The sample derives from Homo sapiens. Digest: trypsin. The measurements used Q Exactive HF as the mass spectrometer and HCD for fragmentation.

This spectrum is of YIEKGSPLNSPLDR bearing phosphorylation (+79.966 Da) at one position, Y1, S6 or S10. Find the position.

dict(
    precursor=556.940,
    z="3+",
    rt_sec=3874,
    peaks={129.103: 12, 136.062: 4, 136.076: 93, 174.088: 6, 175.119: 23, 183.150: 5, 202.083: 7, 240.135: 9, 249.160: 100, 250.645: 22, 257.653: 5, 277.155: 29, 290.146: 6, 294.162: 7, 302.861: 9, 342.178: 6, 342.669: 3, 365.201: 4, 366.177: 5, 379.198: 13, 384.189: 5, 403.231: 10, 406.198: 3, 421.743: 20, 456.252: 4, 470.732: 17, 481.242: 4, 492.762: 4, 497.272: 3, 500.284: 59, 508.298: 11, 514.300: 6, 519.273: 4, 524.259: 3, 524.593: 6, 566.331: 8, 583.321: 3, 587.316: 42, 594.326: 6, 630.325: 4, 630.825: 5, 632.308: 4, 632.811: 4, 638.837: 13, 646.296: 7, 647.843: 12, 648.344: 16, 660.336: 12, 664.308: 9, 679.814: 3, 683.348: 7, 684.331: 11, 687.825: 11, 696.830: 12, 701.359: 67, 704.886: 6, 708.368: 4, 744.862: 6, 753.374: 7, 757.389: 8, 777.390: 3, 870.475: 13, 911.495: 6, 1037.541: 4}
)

site: S6 | peptide: YIEKGS(ph)PLNSPLDR. The assignment to S6 agrees with y5++ at 294.162, y5+ at 587.316 and y6+ at 701.359, while the assignment to S10 does not. What is seen for b2+ at 277.155, y12++ at 696.830 and y13++ at 753.374 fits S6 and does not fit Y1.

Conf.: 99%
Marked peaks: 249.160: a2+; 136.076: Y immonium; 701.359: y6+; 500.284: y4+; 587.316: y5+; 277.155: b2+; 175.119: y1+; 250.645: y4++; 648.344: y12-H3PO4++ 13C; 870.475: b8-H3PO4+; 379.198: b7-H3PO4++; 647.843: y12-H3PO4++; 696.830: y12++; 660.336: b6-H3PO4+; 684.331: y6-NH3+; 687.825: y12-H2O++; 403.231: y3+; 757.389: b7-H3PO4+; 683.348: y6-H2O+; 753.374: y13++; 294.162: y5++; 202.083: internal-NS; 342.178: y6-H2O++; 174.088: internal-NS-CO; 911.495: y8+; 744.862: y13-NH3++; 290.146: y2+; 492.762: b9-H3PO4++; 456.252: y8++; 1037.541: y10-H3PO4+; 632.811: y11++ 13C; 632.308: y11++; 519.273: y10-H3PO4++; 342.669: y6-NH3++; 406.198: b3+; 583.321: y11-H3PO4++